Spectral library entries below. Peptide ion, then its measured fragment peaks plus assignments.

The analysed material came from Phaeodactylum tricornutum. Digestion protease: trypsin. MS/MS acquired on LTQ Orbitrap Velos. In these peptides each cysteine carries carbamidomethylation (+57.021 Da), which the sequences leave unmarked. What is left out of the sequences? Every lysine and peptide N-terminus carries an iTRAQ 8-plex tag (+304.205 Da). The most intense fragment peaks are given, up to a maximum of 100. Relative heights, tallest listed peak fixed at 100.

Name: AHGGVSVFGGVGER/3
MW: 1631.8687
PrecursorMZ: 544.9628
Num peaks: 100
110.071 53 H immonium
111.073 2 H immonium isotope
111.079 3
129.102 4
136.075 3
141.102 3
145.108 4
147.109 2
158.091 6 y_1-NH3
159.112 11 internal VS-CO
161.111 2
175.118 27 y_1
187.070 2 internal GE
187.108 3 internal VS
195.928 2
199.944 2
201.182 4
209.102 3
219.150 3
219.193 3
221.194 2
225.071 2
226.270 2
243.158 8
244.129 3 internal GVS
256.654 4
257.155 43 b_2++
262.119 5 internal FGG
271.668 4
276.858 2
283.142 3
285.164 3
285.667 51 b_3++
295.657 2
296.644 2
300.182 3
301.147 3 internal GGVS
305.208 4
313.680 5
314.177 100 b_4++
326.144 4
333.190 3
340.707 4
344.156 7 y_3-NH3
348.251 3 a_1
349.211 5
349.713 59
352.730 2
361.183 11 y_3
363.711 30 b_5++
375.249 3
376.245 64 b_1
382.174 2
389.221 3
389.712 3
393.232 5
397.719 4
398.221 85 b_6-H2O++
406.726 4
407.227 40 b_6++
420.193 2
434.254 4
442.769 4
443.219 2 y_4-NH3
447.756 8 b_7-H2O++
452.327 2
456.764 3 b_7++
460.250 4 y_4
485.313 5 a_2
491.933 2
505.685 2
507.275 2
512.660 16
513.304 16 b_2
517.271 17 y_5
518.285 3
522.349 3
570.321 3 b_3
574.292 61 y_6
616.378 3
627.346 13 b_4
698.422 5 a_5
704.333 6 y_7-NH3
717.195 2
721.359 72 y_7
726.418 4 b_5
795.436 11 b_6-H2O
800.362 2
813.448 5 b_6
820.427 20 y_8
889.428 2
890.434 3 y_9-NH3
895.063 2
907.459 52 y_9
1006.525 4 y_10
1044.759 2
1063.549 9 y_11
1064.568 4
1087.480 2
1120.573 17 y_12
Confidence: 0.99

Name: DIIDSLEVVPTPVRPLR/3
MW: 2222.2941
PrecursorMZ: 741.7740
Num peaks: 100
110.071 5
136.076 13
141.101 6
143.109 8
145.108 8
147.109 8
149.116 9
157.098 6
159.104 6
161.110 9
171.113 7 internal PT-CO
175.119 48 y_1
199.109 5 internal PT
201.124 9 internal SL
201.184 18
203.184 8
205.190 6
219.194 21
221.195 11
223.202 8
229.117 8 internal ID
259.095 7
305.205 10
323.222 8
329.144 16
369.243 8 y_6++
381.222 6
385.256 16 y_3
400.182 13
418.288 8
419.239 5
420.237 79 b_1
424.734 15
451.309 14
459.281 6 y_8-H2O++
459.777 9 y_8-NH3++
468.293 52 y_8++
472.270 13
481.279 16
517.828 22 y_9++
518.323 6
533.320 30 b_2
545.801 12
548.380 6
567.360 37 y_10++
618.396 7
631.870 6
646.403 23 b_3
707.874 9
708.880 9
709.934 5
719.389 10
719.725 41
720.367 8
720.473 9
727.099 14
727.434 21
727.753 7
731.940 52 y_13++
735.763 11 prec-H2O+++
736.098 19 prec-NH3+++
737.479 13 y_6
761.434 35 b_4
779.480 25
789.459 22 y_14++
830.450 19 b_5-H2O
845.997 25 y_15++
846.491 30 y_15++ isotope
848.461 37 b_5
853.503 7
891.554 7
893.551 9
897.531 7
898.522 10
899.518 11
900.547 6
902.537 55 y_16++
918.552 71 y_8-NH3
920.543 12
926.990 5
935.577 100 y_8
960.053 80 b_15-NH3++
1002.564 6
1003.062 20
1011.123 6
1011.602 8
1017.612 10 y_9-NH3
1025.090 11 b_16++
1030.593 7
1032.104 9
1034.644 10 y_9
1038.098 12
1040.101 24
1089.579 6
1090.589 80 b_7
1178.695 6
1189.662 36 b_8
1190.646 16
1288.733 17 b_9
1289.720 10
Confidence: 0.99

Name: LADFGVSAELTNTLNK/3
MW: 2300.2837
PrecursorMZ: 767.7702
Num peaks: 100
102.055 15 E immonium
110.071 5
129.103 4
136.076 9
139.087 6
141.094 10
143.100 10
145.109 11
147.109 7
149.116 6
159.076 15 internal SA
161.110 5
175.120 11
187.144 7 internal LT-CO
188.102 4 internal TN-CO
197.128 6 internal LT-H2O
198.087 8 internal TN-H2O
201.087 12 internal AE
201.184 21
203.183 9
205.191 7
215.139 13 internal LT
216.098 20 internal TN
219.194 41
221.194 12
223.201 8
226.119 9
243.134 4 internal EL
288.119 22 internal SAE
299.136 8 internal TNT-H2O
305.209 26 intact tag
311.170 4 internal LTN-H2O
317.146 11 internal TNT
326.171 6
329.182 5 internal LTN
330.147 5
381.241 5 y_4-H2O++
388.285 5
404.282 7
404.729 15
418.294 35 b_1
438.753 4 y_5-NH3++
451.315 52 y_1
454.262 17
488.773 42
489.322 20
490.336 5
497.778 21
522.351 4
524.291 30
547.347 4 y_2-H2O
548.328 7 y_2-NH3
565.358 100 y_2
597.818 9
598.311 5
604.360 51 b_3
654.333 5
669.887 5
677.438 4
678.443 52 y_3
695.884 4
704.878 11
705.389 7
734.895 7
735.401 21
751.426 30 b_4
752.445 4
762.434 4
779.491 34 y_4
790.412 4
794.438 5
803.424 11
808.447 81 b_5
812.431 6
875.524 8 y_5-H2O
876.507 18 y_5-NH3
879.525 11 a_6
893.529 37 y_5
906.508 5
907.516 67 b_6
941.511 4
976.545 34 b_7-H2O
994.563 48
997.563 7
998.062 10
1000.067 8
1047.574 13 b_8-H2O
1065.584 31 b_8
1090.645 5 y_7-NH3
1107.662 8 y_7
1108.682 4
1166.631 7 a_9
1193.635 6
1194.629 93 b_9
1229.578 4
1307.716 22 b_10
1308.703 10
1390.733 5 b_11-H2O
1394.746 5
1408.751 8 b_11
Confidence: 0.99

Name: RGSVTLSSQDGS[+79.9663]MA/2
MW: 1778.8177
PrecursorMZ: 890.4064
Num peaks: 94
104.053 48 M immonium
104.558 15
125.070 20
139.086 21
150.410 14
163.113 20
173.074 37
175.118 30
181.060 18
182.092 71
197.757 13
201.185 27
216.097 48
219.080 39
227.065 25
230.095 93
242.078 26
244.093 40
247.281 15
258.090 38
279.106 30
281.146 16
290.116 37 y_3-H3PO4
297.118 98
303.129 22 internal SSQ
331.126 26 internal SQD
335.411 14
338.720 26
347.137 79 y_4-H3PO4
352.715 20
353.108 32
369.600 18
370.133 35
389.247 37
390.141 34
394.237 52
403.242 100
408.147 98
409.102 17
419.284 23
439.155 17
444.287 33
445.786 30
459.785 85
461.312 62 b_1
481.274 20
494.295 88 b_7-H2O++
503.298 74 b_7++
528.806 32
537.812 36 b_8-H2O++
546.814 26 b_8++
555.332 44
572.193 22
588.332 46 b_3-NH3
601.838 21 b_9-H2O++
605.360 27 b_3
610.846 39 b_9++
668.346 29
676.432 99
687.401 47 b_4-NH3
704.426 51 b_4
732.616 14
761.443 32
766.199 17
769.758 18
770.440 37
777.482 46 a_5
787.466 88 b_5-H2O
788.454 55 b_5-NH3
805.483 80 b_5
806.441 21
874.533 27
901.525 23 b_6-NH3
918.568 78 b_6
936.303 17
960.586 33
977.604 59 a_7
987.574 64 b_7-H2O
988.593 21
1005.604 22 b_7
1047.601 25
1048.672 17
1064.635 86 a_8
1074.630 41 b_8-H2O
1092.623 40 b_8
1109.653 40
1141.162 17
1192.703 38
1193.678 33
1220.712 17 b_9
1307.505 19
1318.696 27 b_10-NH3
1335.720 51 b_10
1336.704 28
Confidence: 0.90